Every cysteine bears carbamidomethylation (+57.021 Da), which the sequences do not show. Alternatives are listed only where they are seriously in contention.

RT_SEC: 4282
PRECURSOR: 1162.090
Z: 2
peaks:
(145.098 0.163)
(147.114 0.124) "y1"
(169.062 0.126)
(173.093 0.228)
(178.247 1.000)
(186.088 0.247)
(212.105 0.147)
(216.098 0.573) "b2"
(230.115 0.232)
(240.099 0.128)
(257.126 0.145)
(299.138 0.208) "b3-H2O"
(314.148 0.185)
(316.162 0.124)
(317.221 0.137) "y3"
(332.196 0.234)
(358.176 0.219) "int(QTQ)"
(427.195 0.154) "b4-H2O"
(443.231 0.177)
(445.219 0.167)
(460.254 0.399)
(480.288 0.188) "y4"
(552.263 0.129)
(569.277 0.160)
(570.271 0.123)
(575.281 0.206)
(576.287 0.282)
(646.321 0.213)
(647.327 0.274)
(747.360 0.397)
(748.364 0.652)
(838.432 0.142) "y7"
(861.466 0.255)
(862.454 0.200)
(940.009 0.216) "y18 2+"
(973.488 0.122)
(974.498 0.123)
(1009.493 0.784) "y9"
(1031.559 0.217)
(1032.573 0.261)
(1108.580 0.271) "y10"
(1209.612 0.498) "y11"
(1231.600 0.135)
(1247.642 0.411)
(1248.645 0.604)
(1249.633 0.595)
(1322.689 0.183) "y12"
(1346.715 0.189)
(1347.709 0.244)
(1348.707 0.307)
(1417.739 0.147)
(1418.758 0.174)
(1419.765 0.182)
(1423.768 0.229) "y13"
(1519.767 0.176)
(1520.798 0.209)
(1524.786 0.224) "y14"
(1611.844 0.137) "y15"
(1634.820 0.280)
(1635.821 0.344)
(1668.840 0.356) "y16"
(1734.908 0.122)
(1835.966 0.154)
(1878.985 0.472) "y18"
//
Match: SQTQPLGSTTLTVGNTQEYGLK
Chance of being right: 99%
Chemical formula: C99H163N27O37 | Calculated mass: 2322.1703 Da | Share of listed intensity explained: 31% | Bond coverage: 14 of 21 | Precursor neutral mass: 2322.165 Da | Residues whose order the peaks leave open: S1-Q2, T3-Q4, P5-L6, G14-N15, T16-E18, G20-L21

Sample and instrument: The sample material stems from Moorella thermoacetica ATCC 39073. Conditions of this sample: strain: ATCC 39073. enzyme=trypsin. Fragment spectra were generated by HCD and measured on Orbitrap Fusion Lumos.